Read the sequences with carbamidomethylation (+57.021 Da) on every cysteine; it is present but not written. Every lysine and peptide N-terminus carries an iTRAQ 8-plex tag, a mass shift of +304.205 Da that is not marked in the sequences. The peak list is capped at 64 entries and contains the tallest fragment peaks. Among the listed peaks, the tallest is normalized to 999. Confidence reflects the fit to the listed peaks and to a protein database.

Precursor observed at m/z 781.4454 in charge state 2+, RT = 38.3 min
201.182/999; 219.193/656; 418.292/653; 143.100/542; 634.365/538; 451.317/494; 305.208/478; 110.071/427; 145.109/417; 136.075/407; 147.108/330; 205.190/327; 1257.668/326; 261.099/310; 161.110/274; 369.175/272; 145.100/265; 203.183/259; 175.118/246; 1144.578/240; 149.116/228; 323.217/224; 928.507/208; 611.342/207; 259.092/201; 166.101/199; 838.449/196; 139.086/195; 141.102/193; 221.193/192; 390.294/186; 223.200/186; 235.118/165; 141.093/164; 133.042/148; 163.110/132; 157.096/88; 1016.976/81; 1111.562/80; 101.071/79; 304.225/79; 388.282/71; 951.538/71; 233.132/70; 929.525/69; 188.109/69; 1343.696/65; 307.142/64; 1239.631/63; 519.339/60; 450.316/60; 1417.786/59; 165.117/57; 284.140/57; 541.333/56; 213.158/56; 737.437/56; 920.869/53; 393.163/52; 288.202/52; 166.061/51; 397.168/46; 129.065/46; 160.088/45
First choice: ITDFGLCK, highly likely
Formula: C56[13C]14H116N16[15N]2O19S
Calculated monoisotopic mass: 1560.8795 Da
Order not fixed by the main ion series: F4-G5
Explained peaks: [(451.317, "y1"), (611.342, "y2"), (928.507, "y5"), (1144.578, "y7"), (418.292, "b1"), (519.339, "b2"), (634.365, "b3"), (838.449, "b5"), (951.538, "b6"), (1111.562, "b7"), (390.294, "a1"), (133.042, "immonium C(cam)"), (305.208, "intact tag")]

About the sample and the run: The peptides result from digestion with trypsin. For these measurements the instrument was Q Exactive.